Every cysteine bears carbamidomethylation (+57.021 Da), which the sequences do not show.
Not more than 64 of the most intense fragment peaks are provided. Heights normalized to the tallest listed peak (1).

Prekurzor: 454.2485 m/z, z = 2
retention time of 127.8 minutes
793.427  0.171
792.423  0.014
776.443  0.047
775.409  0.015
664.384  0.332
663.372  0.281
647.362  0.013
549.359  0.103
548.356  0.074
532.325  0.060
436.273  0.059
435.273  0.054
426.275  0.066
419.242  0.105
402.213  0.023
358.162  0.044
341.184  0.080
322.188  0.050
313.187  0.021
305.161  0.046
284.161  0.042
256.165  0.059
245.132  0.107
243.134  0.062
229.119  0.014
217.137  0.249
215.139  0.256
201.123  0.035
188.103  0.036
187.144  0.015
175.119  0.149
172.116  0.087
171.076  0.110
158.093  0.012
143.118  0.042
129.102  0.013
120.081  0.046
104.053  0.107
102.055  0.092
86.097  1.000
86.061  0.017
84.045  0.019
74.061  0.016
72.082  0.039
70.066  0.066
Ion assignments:
175.12,y1 +R
322.19,y2 +F
419.24,y3 +P
532.33,y4 +L
663.37,y5 +M
776.44,y6 +L
245.13,b2 +ML
158.09,y1-NH3
305.16,y2-NH3
402.21,y3-NH3
358.16,b3-H2O
217.14,a2
70.07,immonium P
86.10,immonium L/I
104.05,immonium M
120.08,immonium F
First choice: MLMLPFR
ID confidence: very high
Next best: none
Mods: none | Chemical formula: C42H70N10O8S2 | Intensity explained: 55% | Neutral mass: 906.482 Da | Residues the ladder does not order: none

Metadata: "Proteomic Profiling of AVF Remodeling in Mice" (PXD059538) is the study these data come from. This sample is of Mus musculus origin. The protein sample was treated with trypsin for digestion. Mass spectrometer used: Q Exactive HF.